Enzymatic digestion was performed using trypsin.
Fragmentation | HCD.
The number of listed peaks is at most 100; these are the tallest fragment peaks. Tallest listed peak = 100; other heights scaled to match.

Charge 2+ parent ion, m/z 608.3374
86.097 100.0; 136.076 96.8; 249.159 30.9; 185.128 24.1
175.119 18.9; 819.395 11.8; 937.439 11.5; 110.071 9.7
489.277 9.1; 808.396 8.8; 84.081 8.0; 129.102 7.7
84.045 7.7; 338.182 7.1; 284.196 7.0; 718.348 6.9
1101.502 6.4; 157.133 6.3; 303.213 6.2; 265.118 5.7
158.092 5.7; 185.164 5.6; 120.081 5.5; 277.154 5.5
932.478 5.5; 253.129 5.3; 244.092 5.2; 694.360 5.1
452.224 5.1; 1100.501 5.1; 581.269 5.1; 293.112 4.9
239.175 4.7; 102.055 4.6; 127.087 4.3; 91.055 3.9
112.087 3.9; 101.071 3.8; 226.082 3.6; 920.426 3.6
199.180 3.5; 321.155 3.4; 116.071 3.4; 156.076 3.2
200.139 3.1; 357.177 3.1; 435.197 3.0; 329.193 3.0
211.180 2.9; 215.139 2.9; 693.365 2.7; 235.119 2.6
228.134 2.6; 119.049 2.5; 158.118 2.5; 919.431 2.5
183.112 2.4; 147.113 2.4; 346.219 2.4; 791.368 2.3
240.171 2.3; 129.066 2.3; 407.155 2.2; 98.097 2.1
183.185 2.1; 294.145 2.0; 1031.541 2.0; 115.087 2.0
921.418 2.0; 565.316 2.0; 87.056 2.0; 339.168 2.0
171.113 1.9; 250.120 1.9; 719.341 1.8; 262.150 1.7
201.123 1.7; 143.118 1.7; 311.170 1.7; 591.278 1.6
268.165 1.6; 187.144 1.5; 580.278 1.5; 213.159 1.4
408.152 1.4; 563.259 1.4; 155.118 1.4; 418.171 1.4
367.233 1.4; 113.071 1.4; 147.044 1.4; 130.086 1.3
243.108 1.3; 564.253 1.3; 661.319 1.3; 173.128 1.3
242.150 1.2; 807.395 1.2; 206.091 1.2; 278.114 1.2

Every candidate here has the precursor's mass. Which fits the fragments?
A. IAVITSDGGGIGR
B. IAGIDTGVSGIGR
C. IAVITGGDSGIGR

The answer is IAVITGGDSGIGR, option C. Matched b and y ions: 7 for A, 5 for B and 9 for C.

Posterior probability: 98%
Ions assigned:
175.119  y1
489.277  y5
661.319  y7
718.348  y8
819.395  y9
932.478  y10
1031.541  y11
185.128  b2
284.196  b3
158.092  y1-NH3
294.145  y6-NH3²⁺
157.133  a2
228.134  internal GIG
86.097  imm L/I
112.087  imm R-NH3